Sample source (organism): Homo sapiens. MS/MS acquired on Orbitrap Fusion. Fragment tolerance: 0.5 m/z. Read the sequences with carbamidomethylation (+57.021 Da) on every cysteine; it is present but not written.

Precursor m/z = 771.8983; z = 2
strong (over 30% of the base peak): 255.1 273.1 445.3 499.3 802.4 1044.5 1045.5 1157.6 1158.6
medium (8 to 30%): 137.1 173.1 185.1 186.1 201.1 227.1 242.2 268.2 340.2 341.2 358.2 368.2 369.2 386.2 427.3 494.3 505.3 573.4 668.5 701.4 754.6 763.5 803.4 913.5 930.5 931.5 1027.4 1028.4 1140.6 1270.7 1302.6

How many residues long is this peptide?
Its length is 13 residues.

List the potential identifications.
1. ANSLLNQTQQPYR(+10) | 99%

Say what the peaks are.
y(1)+ at 185.1, b(2)+ at 186.1, b(3)-H2O+ at 255.1, b(3)+ at 273.1, a(4)+ at 358.2, b(4)-H2O+ at 368.2, b(4)+ at 386.2, y(3)-H2O+ at 427.3, y(3)+ at 445.3, b(5)+ at 499.3, y(4)+ at 573.4, y(5)+ at 701.4, y(6)+ at 802.4, y(6)+ M+1 at 803.4, y(7)-NH3+ at 913.5, y(7)+ at 930.5, y(7)+ M+1 at 931.5, y(8)-NH3+ at 1027.4, y(8)-NH3+ M+1 at 1028.4, y(8)+ at 1044.5, y(8)+ M+1 at 1045.5, y(9)-NH3+ at 1140.6, y(9)+ at 1157.6, y(9)+ M+1 at 1158.6, y(10)+ at 1270.7

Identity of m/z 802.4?
m/z 802.4, ion y(6)+, the last 6 residues (TQQPYR), charge 1+.